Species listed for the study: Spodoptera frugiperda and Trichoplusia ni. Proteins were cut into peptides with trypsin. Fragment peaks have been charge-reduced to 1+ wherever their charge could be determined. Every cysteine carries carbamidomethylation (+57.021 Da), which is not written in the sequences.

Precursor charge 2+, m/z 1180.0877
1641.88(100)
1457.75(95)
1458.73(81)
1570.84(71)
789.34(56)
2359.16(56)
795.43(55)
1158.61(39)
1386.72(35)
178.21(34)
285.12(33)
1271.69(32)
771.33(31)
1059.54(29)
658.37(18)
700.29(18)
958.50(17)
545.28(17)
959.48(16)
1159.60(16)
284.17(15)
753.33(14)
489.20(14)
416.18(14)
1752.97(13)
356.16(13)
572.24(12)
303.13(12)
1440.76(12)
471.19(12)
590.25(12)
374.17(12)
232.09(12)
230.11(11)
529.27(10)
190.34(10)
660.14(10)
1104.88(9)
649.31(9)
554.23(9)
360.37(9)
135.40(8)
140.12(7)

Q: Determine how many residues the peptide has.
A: Residue count: 22.

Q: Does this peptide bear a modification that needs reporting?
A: No modifications to list.

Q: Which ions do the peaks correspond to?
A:
y2	284.17
y4	545.28
y5	658.37
y6	795.43
y7	958.50
y8	1059.54
y9	1158.61
y10	1271.69
y11	1386.72
y12	1457.75
y13	1570.84
y14	1641.88
b3	232.09
b4	303.13
b5	374.17
b6	489.20
b7	590.25
b9	789.34
b4-H2O	285.12
b5-H2O	356.16
b6-H2O	471.19
b7-H2O	572.24
b8-H2O	700.29
b9-H2O	771.33
prec	2359.16
internal-TQ	230.11
internal-ADTQ	416.18

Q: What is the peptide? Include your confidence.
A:
1) SGSAADTQAIADIVTYHLNFHK | 99%

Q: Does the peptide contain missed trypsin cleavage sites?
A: It has none.